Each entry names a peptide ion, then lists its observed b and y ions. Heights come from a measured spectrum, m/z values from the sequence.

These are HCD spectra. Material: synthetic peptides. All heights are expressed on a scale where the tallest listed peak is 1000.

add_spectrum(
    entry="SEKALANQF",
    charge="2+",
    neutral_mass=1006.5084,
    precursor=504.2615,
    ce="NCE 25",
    masses=[166.086, 217.082, 294.145, 300.671, 345.177, 357.693, 408.188, 416.214, 421.722, 479.225, 529.298, 592.309, 600.335, 663.346, 714.378, 791.441, 842.437],
    heights=[990, 560, 400, 40, 100, 560, 210, 320, 650, 170, 1000, 70, 850, 60, 560, 370, 670],
    ion=["y1", "b2", "y2", "b6^2", "b3", "b7^2", "y3", "b4", "b8^2", "y4", "b5", "y5", "b6", "y6", "b7", "y7", "b8"]
)

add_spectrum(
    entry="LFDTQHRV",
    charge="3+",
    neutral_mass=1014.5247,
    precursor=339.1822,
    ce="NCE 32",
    masses=[118.086, 206.127, 270.156, 274.187, 320.680, 378.193, 411.246, 451.728, 539.305, 640.353, 755.379],
    heights=[90, 70, 30, 310, 200, 180, 1000, 50, 570, 720, 640],
    ion=["y1", "y3^2", "y4^2", "y2", "y5^2", "y6^2", "y3", "y7^2", "y4", "y5", "y6"]
)

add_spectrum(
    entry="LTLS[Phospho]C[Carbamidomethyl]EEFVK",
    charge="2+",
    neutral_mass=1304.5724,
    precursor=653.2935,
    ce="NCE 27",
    masses=[147.113, 215.139, 246.181, 393.250, 522.292, 546.228, 596.751, 651.335, 811.365, 978.364, 1091.448, 1192.496],
    heights=[880, 960, 360, 210, 220, 470, 410, 200, 360, 1000, 220, 290],
    ion=["y1", "b2", "y2", "y3", "y4", "y8^2", "y9^2", "y5", "y6", "y7", "y8", "y9"]
)

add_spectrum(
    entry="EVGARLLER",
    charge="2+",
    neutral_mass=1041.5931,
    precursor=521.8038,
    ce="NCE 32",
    masses=[175.119, 229.118, 286.140, 304.162, 343.719, 379.238, 407.748, 417.246, 457.283, 530.330, 626.362, 739.446, 757.468, 814.489, 868.489],
    heights=[700, 90, 20, 60, 10, 30, 80, 110, 1000, 200, 20, 80, 20, 20, 350],
    ion=["y1", "b2", "b3", "y2", "y5^2", "y6^2", "y7^2", "y3", "y8^2", "y4", "b6", "b7", "y6", "y7", "b8"]
)

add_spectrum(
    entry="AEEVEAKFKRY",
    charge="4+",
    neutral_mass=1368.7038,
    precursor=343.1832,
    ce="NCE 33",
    masses=[182.081, 201.087, 307.176, 330.130, 338.182, 371.224, 406.742, 466.277, 471.264, 520.798, 585.319, 613.346, 741.441, 812.478, 941.520],
    heights=[30, 240, 50, 70, 160, 190, 250, 400, 160, 80, 10, 1000, 190, 180, 70],
    ion=["y1", "b2", "y4^2", "b3", "y2", "y5^2", "y6^2", "y3", "y7^2", "y8^2", "y9^2", "y4", "y5", "y6", "y7"]
)

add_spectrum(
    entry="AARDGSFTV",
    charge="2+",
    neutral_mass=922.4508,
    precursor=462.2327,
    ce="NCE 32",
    masses=[118.086, 143.081, 219.134, 279.635, 299.183, 403.693, 414.210, 453.234, 471.231, 558.263, 705.331, 781.384, 806.379],
    heights=[410, 20, 520, 10, 70, 150, 100, 180, 60, 520, 1000, 30, 320],
    ion=["y1", "b2", "y2", "b6^2", "b3", "b8^2", "b4", "y4", "b5", "b6", "b7", "y7", "b8"]
)

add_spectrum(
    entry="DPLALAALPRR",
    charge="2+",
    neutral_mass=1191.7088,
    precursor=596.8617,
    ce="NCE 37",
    masses=[175.119, 213.087, 326.171, 342.219, 397.208, 398.761, 428.273, 434.280, 490.822, 510.292, 539.348, 541.357, 581.329, 612.394, 652.366, 683.431, 796.515, 867.552, 980.636],
    heights=[180, 120, 190, 10, 170, 30, 80, 60, 50, 50, 1000, 40, 30, 90, 20, 140, 100, 100, 30],
    ion=["y1", "b2", "b3", "y6^2", "b4", "y7^2", "y3", "y8^2", "y9^2", "b5", "y10^2", "y4", "b6", "y5", "b7", "y6", "y7", "y8", "y9"]
)

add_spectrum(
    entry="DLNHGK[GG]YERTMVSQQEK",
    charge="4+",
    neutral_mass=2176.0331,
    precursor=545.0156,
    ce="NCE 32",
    masses=[147.113, 229.118, 276.155, 404.214, 480.220, 487.230, 520.253, 532.273, 537.242, 553.785, 612.300, 618.306, 619.305, 650.315, 664.821, 688.009, 699.838, 718.373, 730.341, 779.875, 820.907, 849.413, 887.420, 917.947],
    heights=[230, 150, 90, 90, 60, 40, 40, 100, 60, 60, 430, 150, 690, 1000, 120, 60, 590, 190, 300, 120, 120, 520, 60, 60],
    ion=["y1", "b2", "y2", "y3", "b4", "b11^3", "b12^3", "y4", "b5", "y9^2", "y14^3", "y10^2", "y5", "y15^3", "b10^2", "y16^3", "y11^2", "y6", "b11^2", "b12^2", "y12^2", "y7", "b14^2", "y14^2"]
)

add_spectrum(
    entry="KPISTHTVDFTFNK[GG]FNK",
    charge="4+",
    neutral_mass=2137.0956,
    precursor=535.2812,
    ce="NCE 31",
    masses=[147.113, 226.155, 261.156, 325.685, 332.692, 339.239, 382.706, 383.216, 408.224, 432.751, 456.240, 490.264, 506.764, 527.319, 563.798, 571.618, 614.322, 626.656, 650.362, 664.378, 670.674, 687.856, 744.878, 764.405, 864.494, 900.439, 911.473, 979.521, 1012.521],
    heights=[230, 30, 360, 60, 120, 60, 90, 190, 660, 70, 70, 1000, 40, 40, 520, 40, 620, 40, 540, 100, 50, 100, 190, 670, 60, 60, 290, 120, 100],
    ion=["y1", "b2", "y2", "y4^2", "b6^2", "b3", "y5^2", "b7^2", "y3", "b8^2", "y6^2", "b9^2", "y7^2", "b5", "b10^2", "y13^3", "b11^2", "b15^3", "y4", "b6", "y16^3", "b12^2", "b13^2", "y5", "b8", "y14^2", "y6", "b9", "y7"]
)

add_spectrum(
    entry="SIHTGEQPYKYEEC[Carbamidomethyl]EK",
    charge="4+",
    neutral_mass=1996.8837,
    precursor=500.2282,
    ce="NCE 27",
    masses=[147.113, 201.123, 313.151, 338.182, 377.180, 415.853, 429.171, 436.186, 439.230, 493.218, 565.229, 574.750, 599.930, 623.276, 625.294, 694.271, 753.353, 857.335, 985.430, 1148.493],
    heights=[20, 10, 90, 50, 80, 180, 10, 30, 30, 60, 40, 80, 30, 1000, 230, 40, 50, 100, 70, 20],
    ion=["y1", "b2", "b6^2", "b3", "b7^2", "y9^3", "y6^2", "y3", "b4", "y7^2", "y4", "y8^2", "y14^3", "y9^2", "b6", "y5", "b7", "y6", "y7", "y8"]
)

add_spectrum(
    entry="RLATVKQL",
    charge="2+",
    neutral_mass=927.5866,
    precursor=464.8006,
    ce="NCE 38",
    masses=[132.102, 260.160, 270.192, 335.224, 341.230, 388.255, 399.253, 442.277, 541.346, 669.441, 797.499],
    heights=[210, 90, 20, 20, 150, 30, 280, 410, 760, 1000, 30],
    ion=["y1", "y2", "b2", "b6^2", "b3", "y3", "b7^2", "b4", "b5", "b6", "b7"]
)

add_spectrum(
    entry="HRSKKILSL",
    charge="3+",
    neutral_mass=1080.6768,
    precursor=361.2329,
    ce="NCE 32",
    masses=[110.071, 132.102, 147.587, 219.134, 255.151, 294.167, 319.198, 332.218, 375.740, 381.199, 432.282, 475.798, 509.294, 637.389, 750.473],
    heights=[470, 1000, 80, 450, 90, 170, 550, 40, 650, 60, 270, 190, 350, 430, 160],
    ion=["Imm-H", "y1", "b2^2", "y2", "b4^2", "b2", "b5^2", "y3", "b6^2", "b3", "b7^2", "b8^2", "b4", "b5", "b6"]
)

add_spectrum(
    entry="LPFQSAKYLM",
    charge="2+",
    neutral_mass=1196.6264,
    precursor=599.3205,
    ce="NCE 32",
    masses=[150.058, 211.144, 263.142, 358.213, 386.721, 426.206, 468.253, 486.271, 524.795, 542.778, 554.301, 573.303, 625.338, 644.340, 712.370, 772.435, 840.428, 935.499, 987.497, 1048.583, 1084.550],
    heights=[590, 500, 470, 180, 90, 60, 570, 190, 110, 1000, 270, 90, 140, 140, 520, 410, 420, 490, 510, 130, 140],
    ion=["y1", "b2", "y2", "b3", "b7^2", "y3", "b8^2", "b4", "b9^2", "y9^2", "y4", "b5", "y5", "b6", "y6", "b7", "y7", "b8", "y8", "b9", "y9"]
)